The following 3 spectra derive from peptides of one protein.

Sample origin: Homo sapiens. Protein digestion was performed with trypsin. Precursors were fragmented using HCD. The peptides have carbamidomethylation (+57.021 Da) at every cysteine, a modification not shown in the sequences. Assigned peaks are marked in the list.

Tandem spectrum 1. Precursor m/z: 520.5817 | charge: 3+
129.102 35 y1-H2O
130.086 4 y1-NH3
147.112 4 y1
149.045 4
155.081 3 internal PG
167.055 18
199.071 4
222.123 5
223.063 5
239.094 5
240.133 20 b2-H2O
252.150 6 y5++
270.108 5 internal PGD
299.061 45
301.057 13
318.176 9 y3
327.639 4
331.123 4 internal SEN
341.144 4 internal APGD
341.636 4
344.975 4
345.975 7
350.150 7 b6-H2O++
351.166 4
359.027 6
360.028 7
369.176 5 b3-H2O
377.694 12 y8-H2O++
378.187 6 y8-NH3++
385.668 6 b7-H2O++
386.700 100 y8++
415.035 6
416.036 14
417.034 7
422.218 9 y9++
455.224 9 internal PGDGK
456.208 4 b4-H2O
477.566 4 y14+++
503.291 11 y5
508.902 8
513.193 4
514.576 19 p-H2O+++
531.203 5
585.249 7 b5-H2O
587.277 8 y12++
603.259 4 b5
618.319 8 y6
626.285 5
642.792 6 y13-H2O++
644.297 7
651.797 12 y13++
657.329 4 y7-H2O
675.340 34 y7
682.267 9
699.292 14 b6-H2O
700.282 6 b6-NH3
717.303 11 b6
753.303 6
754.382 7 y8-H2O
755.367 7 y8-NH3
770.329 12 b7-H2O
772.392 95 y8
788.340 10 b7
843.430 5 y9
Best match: EKESENAPGDGKGNK
Confidence in the match: 99%

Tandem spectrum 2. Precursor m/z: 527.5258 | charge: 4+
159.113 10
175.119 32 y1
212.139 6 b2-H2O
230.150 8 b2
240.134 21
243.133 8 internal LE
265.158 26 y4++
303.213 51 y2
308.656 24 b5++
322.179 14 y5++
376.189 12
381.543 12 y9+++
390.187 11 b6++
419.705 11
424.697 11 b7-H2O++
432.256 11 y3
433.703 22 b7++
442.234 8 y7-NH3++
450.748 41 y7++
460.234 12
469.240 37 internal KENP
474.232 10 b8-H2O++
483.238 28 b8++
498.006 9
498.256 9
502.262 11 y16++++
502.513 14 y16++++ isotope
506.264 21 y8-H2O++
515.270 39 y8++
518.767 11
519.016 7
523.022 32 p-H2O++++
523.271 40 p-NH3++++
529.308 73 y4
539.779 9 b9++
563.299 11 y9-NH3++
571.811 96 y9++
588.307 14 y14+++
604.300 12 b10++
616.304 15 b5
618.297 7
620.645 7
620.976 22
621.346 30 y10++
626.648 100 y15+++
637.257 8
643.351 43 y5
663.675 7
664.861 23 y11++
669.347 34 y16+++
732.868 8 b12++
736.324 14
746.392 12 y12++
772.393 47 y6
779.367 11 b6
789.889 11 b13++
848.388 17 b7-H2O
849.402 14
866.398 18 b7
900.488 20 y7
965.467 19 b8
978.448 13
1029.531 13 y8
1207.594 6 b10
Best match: TKDRDYSVLEKENPEKR
Confidence in the match: 99%

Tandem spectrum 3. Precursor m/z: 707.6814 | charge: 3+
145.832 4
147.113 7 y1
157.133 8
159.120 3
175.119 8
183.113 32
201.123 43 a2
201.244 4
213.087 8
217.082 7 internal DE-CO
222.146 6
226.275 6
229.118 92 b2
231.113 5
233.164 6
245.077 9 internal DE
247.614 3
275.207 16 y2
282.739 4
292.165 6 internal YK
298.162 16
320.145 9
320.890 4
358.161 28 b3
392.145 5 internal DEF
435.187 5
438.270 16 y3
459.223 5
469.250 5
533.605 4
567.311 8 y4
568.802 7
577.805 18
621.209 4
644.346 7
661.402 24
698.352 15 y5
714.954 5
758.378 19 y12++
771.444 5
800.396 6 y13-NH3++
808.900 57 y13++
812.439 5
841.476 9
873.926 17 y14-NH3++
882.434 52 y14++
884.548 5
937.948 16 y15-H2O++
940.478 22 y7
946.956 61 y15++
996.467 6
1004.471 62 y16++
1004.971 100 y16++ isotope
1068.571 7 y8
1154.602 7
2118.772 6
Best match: LDEFTNDFAKELMEYKK
Confidence in the match: 99%

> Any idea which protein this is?
E3 ubiquitin-protein ligase RBBP6 (RBBP6, Q7Z6E9).